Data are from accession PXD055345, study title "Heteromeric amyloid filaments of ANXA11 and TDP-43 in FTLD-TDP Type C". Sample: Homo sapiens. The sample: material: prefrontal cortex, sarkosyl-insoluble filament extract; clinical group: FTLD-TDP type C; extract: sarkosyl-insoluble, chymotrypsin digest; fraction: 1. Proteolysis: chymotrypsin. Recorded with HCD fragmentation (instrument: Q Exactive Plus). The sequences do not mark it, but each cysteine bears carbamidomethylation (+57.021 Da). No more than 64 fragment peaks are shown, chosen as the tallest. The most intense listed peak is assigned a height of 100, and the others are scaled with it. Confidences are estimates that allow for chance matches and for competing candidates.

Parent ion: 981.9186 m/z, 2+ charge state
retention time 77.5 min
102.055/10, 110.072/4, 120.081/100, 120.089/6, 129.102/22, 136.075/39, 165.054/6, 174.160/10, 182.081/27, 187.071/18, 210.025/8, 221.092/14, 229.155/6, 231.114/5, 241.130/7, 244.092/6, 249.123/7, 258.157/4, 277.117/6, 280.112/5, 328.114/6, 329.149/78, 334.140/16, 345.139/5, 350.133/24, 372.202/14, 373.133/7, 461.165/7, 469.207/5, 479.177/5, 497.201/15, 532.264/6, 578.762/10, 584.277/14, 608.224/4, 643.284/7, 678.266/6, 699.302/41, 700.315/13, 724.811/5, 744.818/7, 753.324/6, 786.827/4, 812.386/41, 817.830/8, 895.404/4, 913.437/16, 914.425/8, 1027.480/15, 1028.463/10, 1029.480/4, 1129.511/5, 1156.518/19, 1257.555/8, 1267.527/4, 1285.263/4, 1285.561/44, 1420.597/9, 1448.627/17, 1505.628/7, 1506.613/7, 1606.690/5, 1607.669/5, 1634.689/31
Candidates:
- TRNPDDITNEEYGEFY, 99%
Modifications: none; Formula: C85H119N21O33; Theoretical neutral mass: 1961.8279 Da; Error: -2.7 ppm; Cleavages seen: 13 of 15; Source protein: Heat shock protein HSP 90-alpha (HSP90AA1, P07900); Protein positions: 298-313; Taxon: Homo sapiens; Order not fixed by the main ion series: T1-R2, P4-D5
Peak labels:
mz,ion
182.081,y1
329.149,y2
678.266,y5
258.157,b2
372.202,b3
584.277,b5
699.302,b6
812.386,b7
913.437,b8
1027.480,b9
1156.518,b10
578.762,b10 2+
1285.561,b11
643.284,b11 2+
1448.627,b12
724.811,b12 2+
1505.628,b13
753.324,b13 2+
1634.689,b14
497.201,y4-H2O
241.130,b2-NH3
744.818,b13-NH3 2+
1606.690,a14
187.071,int GE
221.092,int YG
244.092,int NE
249.123,int EF-CO
277.117,int EF
328.114,int PDD
334.140,int GEF
345.139,int TNE
350.133,int EYG
373.133,int NEE
479.177,int EEYG
102.055,imm E
120.081,imm F
136.075,imm Y